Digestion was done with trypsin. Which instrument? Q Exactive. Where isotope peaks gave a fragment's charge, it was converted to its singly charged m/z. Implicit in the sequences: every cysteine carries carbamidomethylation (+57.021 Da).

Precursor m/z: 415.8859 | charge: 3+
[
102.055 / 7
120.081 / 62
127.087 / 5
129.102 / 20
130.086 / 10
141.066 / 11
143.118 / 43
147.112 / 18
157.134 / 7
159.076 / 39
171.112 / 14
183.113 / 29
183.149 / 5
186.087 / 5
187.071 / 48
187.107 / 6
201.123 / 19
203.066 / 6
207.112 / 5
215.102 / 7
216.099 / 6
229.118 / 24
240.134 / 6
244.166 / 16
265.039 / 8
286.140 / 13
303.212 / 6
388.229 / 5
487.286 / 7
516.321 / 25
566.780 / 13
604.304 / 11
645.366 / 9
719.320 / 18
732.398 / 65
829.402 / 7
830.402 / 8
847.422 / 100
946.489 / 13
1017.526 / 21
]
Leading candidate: LDAVDSEVNRK, 0.99
Chemical formula: C51H88N16O20; Theoretical neutral mass: 1244.6361 Da; Mass error: -0.2 ppm; Bonds covered: 9 of 10; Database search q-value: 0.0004; Observed mass: 1244.636 Da; Residues the ladder does not order: V8-N9
Fragment annotation: y1+ (147.112), y2+ (303.212), y4+ (516.321), y5+ (645.366), y6+ (732.398), y7+ (847.422), y8+ (946.489), y9+ (1017.526), y10++ (566.780), b2+ (229.118), y1-H2O+ (129.102), y1-NH3+ (130.086), y7-NH3+ (830.402), a2+ (201.123), int AV-CO (143.118), int DA-CO (159.076), int AV (171.112), int DA (187.071), int VD-CO (187.107), int DS (203.066), int VD (215.102), int DAV (286.140), E immonium (102.055)